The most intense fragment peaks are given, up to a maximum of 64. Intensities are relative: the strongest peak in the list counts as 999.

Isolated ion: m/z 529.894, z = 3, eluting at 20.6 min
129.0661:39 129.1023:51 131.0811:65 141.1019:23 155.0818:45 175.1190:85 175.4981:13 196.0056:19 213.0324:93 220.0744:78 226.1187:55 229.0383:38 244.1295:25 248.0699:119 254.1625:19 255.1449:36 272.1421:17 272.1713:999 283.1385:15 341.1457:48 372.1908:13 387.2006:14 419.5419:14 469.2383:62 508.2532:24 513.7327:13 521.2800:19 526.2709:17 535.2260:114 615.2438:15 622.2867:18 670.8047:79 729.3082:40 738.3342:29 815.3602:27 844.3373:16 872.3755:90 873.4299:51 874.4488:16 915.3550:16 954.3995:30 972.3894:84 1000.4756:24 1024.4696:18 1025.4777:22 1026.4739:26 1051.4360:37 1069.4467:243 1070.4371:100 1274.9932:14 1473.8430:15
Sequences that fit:
1. SC(+57.02)PGADKGPDTDDPR - 0.99
Monoisotopic mass: 1586.6631 Da
Explained intensity: 70%
Bonds covered: 8 of 14
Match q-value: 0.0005
Species: Homo sapiens
Specificity: one end was not made by the enzyme
Peak annotations: 175.12 = y1; 272.17 = y2; 387.20 = y3; 815.36 = y7; 872.38 = y8; 1000.48 = y9; 622.29 = y12++; 670.80 = y13++; 248.07 = b2; 254.16 = y2-H2O; 255.14 = y2-NH3; 1069.45 = b11-NH3; 535.23 = b11-NH3++; 220.07 = a2; 129.07 = internal GA; 155.08 = internal PG; 226.12 = internal PGA; 244.13 = internal DK; 341.15 = internal PGAD; 372.19 = internal GADK; 469.24 = internal PGADK

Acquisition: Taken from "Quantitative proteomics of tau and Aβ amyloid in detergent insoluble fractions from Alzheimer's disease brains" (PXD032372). This sample is of Homo sapiens origin. Sample conditions: material: frontal cortex; clinical group: Alzheimer's disease. The sample was digested using trypsin. Note that the data were acquired on Orbitrap Eclipse with HCD fragmentation.